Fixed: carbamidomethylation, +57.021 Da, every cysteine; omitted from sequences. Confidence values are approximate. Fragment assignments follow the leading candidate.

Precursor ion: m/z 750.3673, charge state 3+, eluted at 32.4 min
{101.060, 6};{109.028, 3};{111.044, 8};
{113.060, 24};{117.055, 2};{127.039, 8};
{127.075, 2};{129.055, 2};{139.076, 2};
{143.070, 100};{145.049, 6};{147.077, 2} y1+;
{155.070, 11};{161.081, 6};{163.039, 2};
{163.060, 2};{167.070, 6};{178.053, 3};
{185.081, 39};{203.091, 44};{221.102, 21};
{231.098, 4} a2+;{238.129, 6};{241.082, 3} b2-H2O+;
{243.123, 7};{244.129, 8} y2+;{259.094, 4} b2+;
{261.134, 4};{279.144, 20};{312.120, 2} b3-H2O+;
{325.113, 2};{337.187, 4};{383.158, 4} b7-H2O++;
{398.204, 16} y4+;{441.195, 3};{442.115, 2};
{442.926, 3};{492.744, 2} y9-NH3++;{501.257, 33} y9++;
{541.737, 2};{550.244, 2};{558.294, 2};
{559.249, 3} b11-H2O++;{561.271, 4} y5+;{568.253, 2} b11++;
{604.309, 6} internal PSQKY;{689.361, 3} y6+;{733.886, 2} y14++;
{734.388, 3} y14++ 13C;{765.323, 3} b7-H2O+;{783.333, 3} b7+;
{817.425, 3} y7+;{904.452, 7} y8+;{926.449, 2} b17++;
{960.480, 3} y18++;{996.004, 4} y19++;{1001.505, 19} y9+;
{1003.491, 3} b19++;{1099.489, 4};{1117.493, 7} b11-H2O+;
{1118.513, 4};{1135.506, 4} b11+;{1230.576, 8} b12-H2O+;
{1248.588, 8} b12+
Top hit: EEATNTHPPASLPSQKYPGPQ
Posterior probability: 99%
Chemical formula: C98H149N27O34
Calculated monoisotopic mass: 2248.0760 Da
Mass error: +1.8 ppm
Intensity explained: 33%
From protein: Chromogranin-A (CHGA, P10645)
Position in protein: 178-198
Taxon: Homo sapiens
Observed mass: 2248.080 Da
Residues the ladder does not order: T4-H7, P8-S11, P18-G19

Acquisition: Organism: Homo sapiens. Sample details: genotype: CPE knockout. Enzyme: none (no digestion step). The mass spectrometer used for acquisition was Orbitrap Exploris 480.